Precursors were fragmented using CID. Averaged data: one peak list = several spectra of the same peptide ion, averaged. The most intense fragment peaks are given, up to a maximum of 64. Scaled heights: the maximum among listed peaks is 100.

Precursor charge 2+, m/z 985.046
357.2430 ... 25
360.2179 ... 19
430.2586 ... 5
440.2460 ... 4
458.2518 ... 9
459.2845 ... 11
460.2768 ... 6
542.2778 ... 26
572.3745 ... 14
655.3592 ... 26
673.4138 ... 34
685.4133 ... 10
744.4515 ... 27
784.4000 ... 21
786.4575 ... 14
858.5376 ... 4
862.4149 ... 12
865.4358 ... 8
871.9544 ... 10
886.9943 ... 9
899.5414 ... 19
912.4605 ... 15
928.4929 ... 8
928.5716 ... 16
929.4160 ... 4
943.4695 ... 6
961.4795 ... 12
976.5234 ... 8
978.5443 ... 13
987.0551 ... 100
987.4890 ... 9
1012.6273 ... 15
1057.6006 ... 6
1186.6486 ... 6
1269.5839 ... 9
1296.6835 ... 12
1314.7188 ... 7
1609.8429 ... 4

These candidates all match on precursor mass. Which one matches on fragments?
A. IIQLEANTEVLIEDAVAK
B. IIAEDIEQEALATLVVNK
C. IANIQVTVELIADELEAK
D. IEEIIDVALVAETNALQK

It is B, IIAEDIEQEALATLVVNK. b and y ions matched in the spectrum: 2 for A, 16 for B, 2 for C and 2 for D.

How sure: 99%
Fragment annotation:
mz,ion
673.4138,y6
744.4515,y7
542.2778,b5
655.3592,b6
784.4000,b7
360.2179,y3
928.5716,y9
912.4605,b8
572.3745,y5
1296.6835,b12
459.2845,y4
871.9544,y16++
976.5234,precursor-NH3++
928.4929,y17++
1314.7188,y12
1057.6006,y10
1609.8429,b15